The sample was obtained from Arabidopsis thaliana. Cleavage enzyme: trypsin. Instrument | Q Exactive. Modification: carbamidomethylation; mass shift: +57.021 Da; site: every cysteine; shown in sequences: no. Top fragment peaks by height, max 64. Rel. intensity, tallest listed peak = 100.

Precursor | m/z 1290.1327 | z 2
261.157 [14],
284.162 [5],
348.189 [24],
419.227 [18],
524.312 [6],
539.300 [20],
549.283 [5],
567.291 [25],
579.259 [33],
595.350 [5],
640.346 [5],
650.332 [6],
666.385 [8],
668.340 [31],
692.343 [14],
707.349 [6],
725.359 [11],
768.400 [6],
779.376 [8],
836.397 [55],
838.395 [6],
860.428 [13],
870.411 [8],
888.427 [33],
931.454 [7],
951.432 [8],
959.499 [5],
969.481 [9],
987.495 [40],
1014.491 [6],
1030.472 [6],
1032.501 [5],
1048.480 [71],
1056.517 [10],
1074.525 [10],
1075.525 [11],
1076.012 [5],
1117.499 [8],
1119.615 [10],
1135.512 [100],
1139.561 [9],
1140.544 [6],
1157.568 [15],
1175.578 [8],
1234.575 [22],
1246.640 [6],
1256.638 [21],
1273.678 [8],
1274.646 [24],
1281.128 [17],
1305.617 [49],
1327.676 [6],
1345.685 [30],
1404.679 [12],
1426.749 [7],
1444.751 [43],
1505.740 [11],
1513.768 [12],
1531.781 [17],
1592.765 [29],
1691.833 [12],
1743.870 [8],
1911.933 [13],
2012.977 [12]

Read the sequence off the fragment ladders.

With m/z 1290.1327 and charge 2+, the precursor has a neutral mass of 2578.251 Da.

y ions read from the C-terminal end; the starting point is water plus a proton (19.018):
y? 261.157: +242.139 = a gap that fits E + L/I, or K + N (order open)
y? 348.189: +87.032 = S
y? 419.227: +71.038 = A
y? 579.259: +160.032 = C(+57.02)
y? 692.343: +113.084 = L/I
y? 779.376: +87.033 = S
y? 836.397: +57.021 = G
y? 951.432: +115.035 = D
y? 1048.480: +97.048 = P
y? 1135.512: +87.032 = S
y? 1234.575: +99.063 = V
y? 1305.617: +71.042 = A
y? 1404.679: +99.062 = V
y? 1505.740: +101.061 = T
y? 1592.765: +87.025 = S
y? 1691.833: +99.068 = V
y? 1911.933: +220.100 = a gap that fits G + Y (order open)
y? 2012.977: +101.044 = T
From the final y ion to the whole peptide (MH+): 566.28 = unidentified residues

With a proton (1.007) as the starting point, the b ladder from the N-terminus reads:
b? 567.291: +566.284 = unidentified residues
b? 668.340: +101.049 = T
b? 725.359: +57.019 = G
b? 888.427: +163.068 = Y
b? 987.495: +99.068 = V
b? 1074.525: +87.030 = S
b? 1175.578: +101.053 = T
b? 1274.646: +99.068 = V
b? 1345.685: +71.039 = A
b? 1444.751: +99.066 = V
b? 1531.781: +87.030 = S
b? 1743.870: +212.089 = a gap that fits D + P (order open)

The steps fix <566.284>TGYVSTVAVSPDGSLCAS<242.139>, where a mass stands for residues that they leave open. L = Leu or Ile.

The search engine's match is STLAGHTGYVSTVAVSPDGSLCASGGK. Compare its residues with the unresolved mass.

566.284 Da is STLAGH, whose residues add up to 566.281.
242.139 Da is GGK, whose residues add up to 242.138.
Its calculated mass is 2578.233 Da, and the precursor gives 2578.251.

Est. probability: 99%
Fragment assignments: y12 = 1135.512, y11 = 1048.480, y9 = 836.397, y14 = 1305.617, b15 = 1444.751, b10 = 987.495, y6 = 579.259, b9 = 888.427, b7 = 668.340, b14 = 1345.685, y17 = 1592.765, b6 = 567.291, y4 = 348.189, b13 = 1274.646, y13 = 1234.575, b13-18 = 1256.638, a6 = 539.300, y5 = 419.227, prec-18(2+) = 1281.128, b16 = 1531.781, b12-18 = 1157.568, y3 = 261.157, y7 = 692.343, a9 = 860.428, y20 = 1911.933, y18 = 1691.833, b16-18 = 1513.768, y21 = 2012.977, y15 = 1404.679, b8 = 725.359, y22(2+) = 1075.525, y16 = 1505.740, b11-18 = 1056.517, b11 = 1074.525, b10-18 = 969.481, y24(2+) = 1139.561, y8 = 779.376, b12 = 1175.578, b18 = 1743.870, y12-18 = 1117.499, b9-18 = 870.411, y10 = 951.432, b15-18 = 1426.749, b8-18 = 707.349, b14-18 = 1327.676, b7-18 = 650.332, y11-18 = 1030.472, b6-18 = 549.283, b3-18 = 284.162, a10 = 959.499, a7 = 640.346